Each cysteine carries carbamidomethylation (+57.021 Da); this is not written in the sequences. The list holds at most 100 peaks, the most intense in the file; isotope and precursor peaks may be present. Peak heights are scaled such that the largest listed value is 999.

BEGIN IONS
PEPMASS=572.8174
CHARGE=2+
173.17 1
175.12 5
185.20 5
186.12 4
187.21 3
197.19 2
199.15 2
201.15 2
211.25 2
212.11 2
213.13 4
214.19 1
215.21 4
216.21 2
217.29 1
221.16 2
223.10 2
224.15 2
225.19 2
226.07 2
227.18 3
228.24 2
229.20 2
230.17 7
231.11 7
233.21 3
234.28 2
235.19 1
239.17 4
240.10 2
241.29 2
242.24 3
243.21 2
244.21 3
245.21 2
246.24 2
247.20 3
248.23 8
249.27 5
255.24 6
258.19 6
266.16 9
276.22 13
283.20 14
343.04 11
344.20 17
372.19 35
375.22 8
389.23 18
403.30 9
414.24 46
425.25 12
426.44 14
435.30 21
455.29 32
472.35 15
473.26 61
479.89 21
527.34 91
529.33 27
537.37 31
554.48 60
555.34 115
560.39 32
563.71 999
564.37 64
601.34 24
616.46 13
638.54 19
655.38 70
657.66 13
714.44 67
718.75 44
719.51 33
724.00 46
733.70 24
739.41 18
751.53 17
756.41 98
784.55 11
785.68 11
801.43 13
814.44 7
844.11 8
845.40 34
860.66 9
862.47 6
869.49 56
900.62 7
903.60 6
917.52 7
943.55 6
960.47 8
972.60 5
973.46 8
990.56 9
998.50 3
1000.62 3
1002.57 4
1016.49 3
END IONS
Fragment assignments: y3 (414.24), y4 (527.34), y5 (655.38), y6 (756.41), y7 (869.49), y7^2 (435.30), b3-NH3 (372.19), b4-NH3 (473.26), b5-NH3 (601.34), b6-NH3 (714.44), b7-NH3 (845.40), precursor-H2O^2 (563.71)
Interpretation: QFLTQLMQK[Label:13C(6)15N(2)]
Est. probability: 99%
PTMs: a heavy SILAC label on K9
Calculated monoisotopic mass: 1143.6202 Da
Error: +0.1 ppm
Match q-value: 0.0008
From protein: Splicing factor 3A subunit 1 (SF3A1, Q15459)
Protein positions: 180-188
Organism: Homo sapiens
Neutral mass: 1143.620 Da
Order not fixed by the main ion series: Q1-F2, M7-K9

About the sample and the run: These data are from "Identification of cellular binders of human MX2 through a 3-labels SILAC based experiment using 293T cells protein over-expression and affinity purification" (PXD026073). Sample from Homo sapiens. Proteolysis: trypsin. Tandem mass spectra were obtained on LTQ Orbitrap Velos. Fragment m/z values are accurate only to about 0.5.